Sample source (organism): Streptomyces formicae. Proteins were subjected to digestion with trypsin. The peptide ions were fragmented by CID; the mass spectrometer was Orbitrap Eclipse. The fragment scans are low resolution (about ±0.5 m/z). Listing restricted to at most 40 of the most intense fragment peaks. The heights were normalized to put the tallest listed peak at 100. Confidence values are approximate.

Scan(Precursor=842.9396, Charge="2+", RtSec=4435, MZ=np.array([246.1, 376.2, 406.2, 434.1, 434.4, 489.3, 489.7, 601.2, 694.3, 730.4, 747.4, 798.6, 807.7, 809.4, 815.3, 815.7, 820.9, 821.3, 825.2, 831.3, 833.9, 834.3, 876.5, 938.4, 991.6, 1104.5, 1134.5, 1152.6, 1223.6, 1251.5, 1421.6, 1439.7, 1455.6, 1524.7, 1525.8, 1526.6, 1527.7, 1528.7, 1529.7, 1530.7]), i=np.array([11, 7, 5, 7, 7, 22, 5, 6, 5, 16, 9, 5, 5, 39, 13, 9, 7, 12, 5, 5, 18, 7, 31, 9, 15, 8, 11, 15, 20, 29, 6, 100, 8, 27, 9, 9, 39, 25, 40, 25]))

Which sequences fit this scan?
(+304.21)-EFLDETLATDAR
Conf.: high

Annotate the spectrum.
{"1439.7": "b10", "809.4": "b4", "876.5": "y8", "1251.5": "y11", "1223.6": "b8", "833.9": "precursor-H2O 2+", "730.4": "y7-NH3", "991.6": "y9", "1152.6": "b7", "246.1": "y2", "1134.5": "b7-H2O", "938.4": "b5", "747.4": "y7", "1104.5": "y10", "434.1": "b1", "1421.6": "b10-H2O", "406.2": "a1", "694.3": "b3"}

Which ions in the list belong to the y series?
y2, y7, y8, y9, y10 and y11.